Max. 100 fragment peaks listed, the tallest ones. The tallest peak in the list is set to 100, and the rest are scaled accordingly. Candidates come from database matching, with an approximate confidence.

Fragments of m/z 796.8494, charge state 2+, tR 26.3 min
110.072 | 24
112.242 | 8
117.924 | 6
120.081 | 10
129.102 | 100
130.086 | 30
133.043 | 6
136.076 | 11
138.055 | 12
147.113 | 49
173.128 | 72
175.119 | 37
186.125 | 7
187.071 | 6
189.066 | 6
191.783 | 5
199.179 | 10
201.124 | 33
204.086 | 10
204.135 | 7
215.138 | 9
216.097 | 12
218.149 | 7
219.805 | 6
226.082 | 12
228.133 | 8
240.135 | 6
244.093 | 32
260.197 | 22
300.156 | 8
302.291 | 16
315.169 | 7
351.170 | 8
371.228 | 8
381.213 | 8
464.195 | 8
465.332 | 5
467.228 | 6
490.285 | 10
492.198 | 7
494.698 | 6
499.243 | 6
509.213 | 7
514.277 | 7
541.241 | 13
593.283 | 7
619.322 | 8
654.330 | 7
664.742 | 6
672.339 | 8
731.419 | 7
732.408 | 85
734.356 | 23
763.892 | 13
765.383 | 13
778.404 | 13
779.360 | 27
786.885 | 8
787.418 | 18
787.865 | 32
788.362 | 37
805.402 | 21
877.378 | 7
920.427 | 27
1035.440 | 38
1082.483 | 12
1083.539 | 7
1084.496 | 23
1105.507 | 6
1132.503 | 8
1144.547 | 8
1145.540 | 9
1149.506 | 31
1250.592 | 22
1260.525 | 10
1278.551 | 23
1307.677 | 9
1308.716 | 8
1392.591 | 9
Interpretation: SLNENDDADETEIK, 99%
Theoretical neutral mass: 1591.6849 Da; Explained intensity: 44%; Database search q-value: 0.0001; Precursor neutral mass: 1591.684 Da
Ions assigned: y1-H2O 129.102, y1-NH3 130.086, y1 147.113, a2 173.128, b2 201.124, y2 260.197, b3 315.169, y3-H2O 371.228, y4 490.285, y9-H2O++ 509.213, y5 619.322, y6 734.356, y7-NH3 788.362, y7 805.402, y8 920.427, y9 1035.440, y10 1149.506, y11-H2O 1260.525, y11 1278.551, y12 1392.591

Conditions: enzyme=trypsin.